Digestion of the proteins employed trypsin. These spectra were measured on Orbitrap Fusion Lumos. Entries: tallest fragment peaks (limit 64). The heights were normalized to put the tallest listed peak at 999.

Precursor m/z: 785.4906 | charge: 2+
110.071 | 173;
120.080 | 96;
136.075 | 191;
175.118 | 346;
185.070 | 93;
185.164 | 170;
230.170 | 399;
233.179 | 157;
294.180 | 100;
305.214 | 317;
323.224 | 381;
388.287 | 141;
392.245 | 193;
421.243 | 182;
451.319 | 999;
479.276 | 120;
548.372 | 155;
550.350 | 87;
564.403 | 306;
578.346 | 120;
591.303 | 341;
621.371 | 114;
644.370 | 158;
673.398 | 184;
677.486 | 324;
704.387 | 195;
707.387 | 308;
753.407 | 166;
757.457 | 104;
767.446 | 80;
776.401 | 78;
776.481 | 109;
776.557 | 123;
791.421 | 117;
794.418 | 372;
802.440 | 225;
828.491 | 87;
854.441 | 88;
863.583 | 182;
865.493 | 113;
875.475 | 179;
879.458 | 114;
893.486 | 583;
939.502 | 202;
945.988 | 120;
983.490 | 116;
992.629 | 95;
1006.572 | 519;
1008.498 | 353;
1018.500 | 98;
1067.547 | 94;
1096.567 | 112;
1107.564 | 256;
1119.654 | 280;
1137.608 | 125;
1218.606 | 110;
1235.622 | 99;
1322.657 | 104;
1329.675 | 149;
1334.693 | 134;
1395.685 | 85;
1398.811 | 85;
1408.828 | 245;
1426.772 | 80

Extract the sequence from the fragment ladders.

Converting the precursor at m/z 785.4906 (2+) to neutral mass gives 1568.967 Da.

y ions: C-terminus first, starting mass water plus a proton (19.018):
y1 451.319: +432.301 = K(+304.21)
y2 564.403: +113.084 = L/I
y3 677.486: +113.083 = L/I
y4 776.557: +99.071 = V
y5 863.583: +87.026 = S
y6 992.629: +129.046 = E
Final y -> MH+: 577.34 = a gap, not read here

b ladder as read from the N-terminus, with a proton (1.007) as the base:
b1 392.245: +391.238 = S with the terminal +304.21
b2 479.276: +87.031 = S
b3 578.346: +99.070 = V
b4 707.387: +129.041 = E
b5 794.418: +87.031 = S
b6 893.486: +99.068 = V
b7 1006.572: +113.086 = L/I
b8 1119.654: +113.082 = L/I
Interval from the last b ion to the full peptide (MH+ less H2O): 432.31 = K(+304.21)

The assignment is [+304.2071]-SSVESVLIK[+304.2071], and calculation gives its mass as 1568.963 Da. The mass differences alone cannot distinguish L from I.

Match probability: 99%
Fragment assignments: {"whole tag": 305.214, "b1": 392.245, "y1": 451.319, "b2": 479.276, "a3": 550.350, "y2": 564.403, "b3": 578.346, "y3": 677.486, "b4": 707.387, "parent-H2O^2+": 776.481, "y4": 776.557, "b5": 794.418, "y5": 863.583, "a6": 865.493, "b6-H2O": 875.475, "b6": 893.486, "y6": 992.629, "b7": 1006.572, "b8": 1119.654}